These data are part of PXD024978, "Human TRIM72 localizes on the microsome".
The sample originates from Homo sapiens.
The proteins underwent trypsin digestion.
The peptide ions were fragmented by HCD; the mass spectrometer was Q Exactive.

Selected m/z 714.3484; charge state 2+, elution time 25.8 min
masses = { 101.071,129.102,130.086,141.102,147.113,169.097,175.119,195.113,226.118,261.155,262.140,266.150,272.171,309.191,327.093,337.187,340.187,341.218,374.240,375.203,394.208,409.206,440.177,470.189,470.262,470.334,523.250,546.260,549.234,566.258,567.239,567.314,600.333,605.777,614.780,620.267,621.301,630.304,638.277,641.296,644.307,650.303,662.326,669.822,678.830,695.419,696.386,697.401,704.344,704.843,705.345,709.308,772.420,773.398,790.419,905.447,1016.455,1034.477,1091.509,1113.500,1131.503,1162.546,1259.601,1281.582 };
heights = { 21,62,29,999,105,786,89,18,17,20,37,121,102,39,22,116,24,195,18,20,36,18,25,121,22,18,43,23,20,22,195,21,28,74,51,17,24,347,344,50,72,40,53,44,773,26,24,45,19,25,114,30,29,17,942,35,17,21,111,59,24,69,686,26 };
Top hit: APPAGEDPRQFDK - 0.99
Modified residues: none; Molecular formula: C62H94N18O21; Share of listed intensity explained: 84%; Backbone bonds with an ion: 10 of 12; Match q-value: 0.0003; Source protein: Tripartite motif-containing protein 72 (TRIM72, Q6ZMU5); Position in protein: 318-330; Taxon: Homo sapiens
Ion assignments: 101.071 -> Q immonium | 129.102 -> y(1)-H2O | 130.086 -> y(1)-NH3 | 141.102 -> a(2) | 147.113 -> y(1) | 169.097 -> b(2) | 195.113 -> int. PP | 226.118 -> int. PAG | 262.140 -> y(2) | 266.150 -> b(3) | 309.191 -> a(4) | 337.187 -> b(4) | 394.208 -> b(5) | 409.206 -> y(3) | 470.189 -> int. PAGED | 523.250 -> b(6) | 546.260 -> y(9)²⁺ | 567.239 -> int. PPAGED | 620.267 -> b(7)-H2O | 621.301 -> y(11)-H2O²⁺ | 630.304 -> y(11)²⁺ | 638.277 -> b(7) | 641.296 -> b(12)²⁺ | 669.822 -> y(12)-H2O²⁺ | 678.830 -> y(12)²⁺ | 705.345 -> precursor-H2O²⁺ | 773.398 -> y(6)-NH3 | 790.419 -> y(6) | 905.447 -> y(7) | 1091.509 -> y(9) | 1162.546 -> y(10) | 1259.601 -> y(11) | 1281.582 -> b(12)